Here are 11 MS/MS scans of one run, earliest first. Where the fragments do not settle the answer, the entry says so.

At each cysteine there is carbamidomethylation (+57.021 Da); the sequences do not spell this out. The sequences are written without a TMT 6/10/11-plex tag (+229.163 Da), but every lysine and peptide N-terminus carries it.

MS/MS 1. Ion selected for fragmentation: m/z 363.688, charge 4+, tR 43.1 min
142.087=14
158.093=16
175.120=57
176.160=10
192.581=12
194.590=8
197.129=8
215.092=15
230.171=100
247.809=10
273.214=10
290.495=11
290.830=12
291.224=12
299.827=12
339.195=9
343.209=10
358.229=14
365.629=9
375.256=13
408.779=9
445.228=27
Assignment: unknown

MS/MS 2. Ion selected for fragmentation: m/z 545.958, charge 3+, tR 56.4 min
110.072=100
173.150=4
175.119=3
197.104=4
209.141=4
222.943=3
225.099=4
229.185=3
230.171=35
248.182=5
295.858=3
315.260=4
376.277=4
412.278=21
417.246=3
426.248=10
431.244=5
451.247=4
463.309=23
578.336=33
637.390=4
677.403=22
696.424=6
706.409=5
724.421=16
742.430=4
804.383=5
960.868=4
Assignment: unidentified

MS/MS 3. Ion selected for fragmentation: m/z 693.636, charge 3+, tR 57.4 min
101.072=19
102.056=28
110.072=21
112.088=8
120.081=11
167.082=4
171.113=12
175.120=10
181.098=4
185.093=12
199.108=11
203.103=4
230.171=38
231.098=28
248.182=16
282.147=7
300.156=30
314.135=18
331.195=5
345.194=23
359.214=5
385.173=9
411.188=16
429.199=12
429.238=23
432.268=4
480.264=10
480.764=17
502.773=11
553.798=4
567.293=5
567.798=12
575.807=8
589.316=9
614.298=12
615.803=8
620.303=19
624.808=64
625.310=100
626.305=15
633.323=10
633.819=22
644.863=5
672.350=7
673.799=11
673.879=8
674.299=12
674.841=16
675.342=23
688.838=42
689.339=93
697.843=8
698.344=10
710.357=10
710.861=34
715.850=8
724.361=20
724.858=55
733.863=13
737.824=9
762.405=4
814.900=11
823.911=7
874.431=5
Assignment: no peptide assigned

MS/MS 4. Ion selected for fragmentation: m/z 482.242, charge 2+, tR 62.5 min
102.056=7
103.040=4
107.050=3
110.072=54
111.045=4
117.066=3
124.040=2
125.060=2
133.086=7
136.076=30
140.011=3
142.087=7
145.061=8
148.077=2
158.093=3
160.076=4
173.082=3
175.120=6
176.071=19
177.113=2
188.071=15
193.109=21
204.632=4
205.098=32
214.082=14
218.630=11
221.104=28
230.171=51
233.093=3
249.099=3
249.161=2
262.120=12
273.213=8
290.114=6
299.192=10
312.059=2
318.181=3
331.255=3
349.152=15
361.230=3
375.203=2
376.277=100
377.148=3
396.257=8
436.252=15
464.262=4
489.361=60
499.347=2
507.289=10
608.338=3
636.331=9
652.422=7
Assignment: no reliable match

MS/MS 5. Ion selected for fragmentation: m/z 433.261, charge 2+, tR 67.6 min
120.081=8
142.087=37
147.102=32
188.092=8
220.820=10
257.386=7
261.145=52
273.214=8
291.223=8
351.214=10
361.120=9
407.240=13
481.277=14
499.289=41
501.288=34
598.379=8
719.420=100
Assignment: unassigned

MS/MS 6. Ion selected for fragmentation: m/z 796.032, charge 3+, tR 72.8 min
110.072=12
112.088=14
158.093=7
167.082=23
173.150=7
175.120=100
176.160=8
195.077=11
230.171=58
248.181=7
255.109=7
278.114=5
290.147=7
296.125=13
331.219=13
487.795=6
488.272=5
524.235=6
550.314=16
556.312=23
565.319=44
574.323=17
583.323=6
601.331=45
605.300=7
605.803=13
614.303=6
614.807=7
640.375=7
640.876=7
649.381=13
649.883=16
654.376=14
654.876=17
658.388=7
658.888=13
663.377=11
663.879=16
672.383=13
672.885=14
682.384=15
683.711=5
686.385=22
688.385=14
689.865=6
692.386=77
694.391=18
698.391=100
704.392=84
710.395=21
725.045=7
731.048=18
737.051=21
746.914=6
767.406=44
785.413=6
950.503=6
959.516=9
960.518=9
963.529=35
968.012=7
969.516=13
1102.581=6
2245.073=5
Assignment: ALYDNT[Phospho]AES[Phospho]PQELSFRR [toss-up, 55%]
Fragment matches:
  175.120 y1 +R
  331.219 y2 +R
  565.319 y4 +SF
  692.386 b4
  158.093 y1-NH3
  960.518 b7-H3PO4
  112.088 immonium R-NH3
  230.171 whole tag

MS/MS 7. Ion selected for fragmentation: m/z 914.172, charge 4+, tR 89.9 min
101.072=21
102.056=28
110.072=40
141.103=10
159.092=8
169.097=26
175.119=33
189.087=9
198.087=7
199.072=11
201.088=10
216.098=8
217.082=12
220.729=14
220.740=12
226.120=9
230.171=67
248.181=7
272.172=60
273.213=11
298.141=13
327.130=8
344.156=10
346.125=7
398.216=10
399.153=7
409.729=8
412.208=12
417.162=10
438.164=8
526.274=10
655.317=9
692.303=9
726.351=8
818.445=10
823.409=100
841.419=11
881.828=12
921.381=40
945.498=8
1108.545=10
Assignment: no peptide assigned

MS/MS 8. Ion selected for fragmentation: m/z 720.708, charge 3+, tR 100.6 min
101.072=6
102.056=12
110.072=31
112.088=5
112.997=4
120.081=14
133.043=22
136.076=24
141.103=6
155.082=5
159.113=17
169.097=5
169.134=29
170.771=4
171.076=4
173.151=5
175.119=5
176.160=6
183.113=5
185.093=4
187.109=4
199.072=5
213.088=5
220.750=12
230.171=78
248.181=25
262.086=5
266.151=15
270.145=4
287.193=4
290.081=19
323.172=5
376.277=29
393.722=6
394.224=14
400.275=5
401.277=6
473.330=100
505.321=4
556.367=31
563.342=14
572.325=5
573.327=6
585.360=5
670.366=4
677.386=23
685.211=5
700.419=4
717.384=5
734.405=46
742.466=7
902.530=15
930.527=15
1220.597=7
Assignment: none found

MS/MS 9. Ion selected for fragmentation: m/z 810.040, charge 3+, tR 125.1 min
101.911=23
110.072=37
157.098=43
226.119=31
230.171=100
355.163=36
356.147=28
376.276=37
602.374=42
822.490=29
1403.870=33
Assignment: unidentified

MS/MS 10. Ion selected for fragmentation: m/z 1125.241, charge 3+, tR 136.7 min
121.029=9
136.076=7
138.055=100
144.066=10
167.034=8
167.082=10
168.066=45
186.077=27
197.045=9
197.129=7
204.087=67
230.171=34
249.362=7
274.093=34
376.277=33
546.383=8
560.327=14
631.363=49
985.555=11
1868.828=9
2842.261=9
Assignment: RSSALVQHQRIHSGDEAYICNECGK [toss-up, 60%]
Fragment matches:
  376.277 y1 +K
  1868.828 y14
  560.327 b3 +RSS
  631.363 b4 +A
  136.076 immonium Y
  230.171 whole tag

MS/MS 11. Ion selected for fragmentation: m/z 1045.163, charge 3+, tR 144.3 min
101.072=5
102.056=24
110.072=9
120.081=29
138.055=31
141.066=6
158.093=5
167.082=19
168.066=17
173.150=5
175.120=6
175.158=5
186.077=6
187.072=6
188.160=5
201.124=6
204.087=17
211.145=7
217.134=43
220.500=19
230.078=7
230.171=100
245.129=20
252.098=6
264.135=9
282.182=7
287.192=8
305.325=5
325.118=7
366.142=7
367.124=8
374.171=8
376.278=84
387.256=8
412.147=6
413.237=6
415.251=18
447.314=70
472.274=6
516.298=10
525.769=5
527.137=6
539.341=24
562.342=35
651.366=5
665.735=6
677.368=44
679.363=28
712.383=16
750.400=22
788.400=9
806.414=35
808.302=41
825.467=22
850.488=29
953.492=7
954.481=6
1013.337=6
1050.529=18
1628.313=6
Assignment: not identified

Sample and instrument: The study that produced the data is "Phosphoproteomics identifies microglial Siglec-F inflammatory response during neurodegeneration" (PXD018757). The sample comes from Mus musculus. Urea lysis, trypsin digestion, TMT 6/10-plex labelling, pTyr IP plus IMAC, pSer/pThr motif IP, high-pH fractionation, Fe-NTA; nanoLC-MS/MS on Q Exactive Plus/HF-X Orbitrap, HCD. The sample: method: TMT labelled, phosphopeptide enrichment, LC-MS/MS. Protein digestion was performed with trypsin. The experiment used HCD for fragmentation.